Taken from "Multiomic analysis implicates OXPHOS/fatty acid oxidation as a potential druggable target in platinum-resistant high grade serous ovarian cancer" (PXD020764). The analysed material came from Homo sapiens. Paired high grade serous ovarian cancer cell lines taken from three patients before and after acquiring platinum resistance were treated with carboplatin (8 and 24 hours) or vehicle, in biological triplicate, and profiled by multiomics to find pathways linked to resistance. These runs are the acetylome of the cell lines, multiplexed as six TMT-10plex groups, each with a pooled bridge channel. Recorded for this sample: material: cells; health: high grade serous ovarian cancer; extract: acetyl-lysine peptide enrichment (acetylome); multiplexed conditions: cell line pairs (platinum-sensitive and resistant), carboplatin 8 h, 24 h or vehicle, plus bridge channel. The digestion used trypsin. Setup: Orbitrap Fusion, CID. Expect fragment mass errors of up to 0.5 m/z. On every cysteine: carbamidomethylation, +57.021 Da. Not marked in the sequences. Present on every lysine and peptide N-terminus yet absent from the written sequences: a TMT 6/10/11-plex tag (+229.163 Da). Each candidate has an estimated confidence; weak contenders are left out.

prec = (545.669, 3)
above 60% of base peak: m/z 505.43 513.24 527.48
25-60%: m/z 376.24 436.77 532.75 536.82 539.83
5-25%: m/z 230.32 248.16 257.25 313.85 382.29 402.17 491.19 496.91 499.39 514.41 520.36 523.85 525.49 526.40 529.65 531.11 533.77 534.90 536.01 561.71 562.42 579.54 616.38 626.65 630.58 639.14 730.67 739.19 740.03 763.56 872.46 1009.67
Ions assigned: 376.24 -> y1 | 513.24 -> y2 | 257.25 -> y2++ | 626.65 -> y3 | 313.85 -> y3++ | 763.56 -> y4 | 382.29 -> y4++ | 499.39 -> b2 | 872.46 -> b5 | 436.77 -> b5++ | 1009.67 -> b6 | 505.43 -> b6++ | 561.71 -> b7++ | 630.58 -> b8++ | 616.38 -> y8-H2O++ | 539.83 -> parent-H2O+++ | 514.41 -> y2 isotope
Best candidate: RILMEHIHK, high
Elemental formula: C68[13C]8H129N19[15N]2O16S | Monoisotopic mass: 1633.9856 Da | Share of listed intensity explained: 49% | Residues the ladder does not order: R1-I2, L3-E5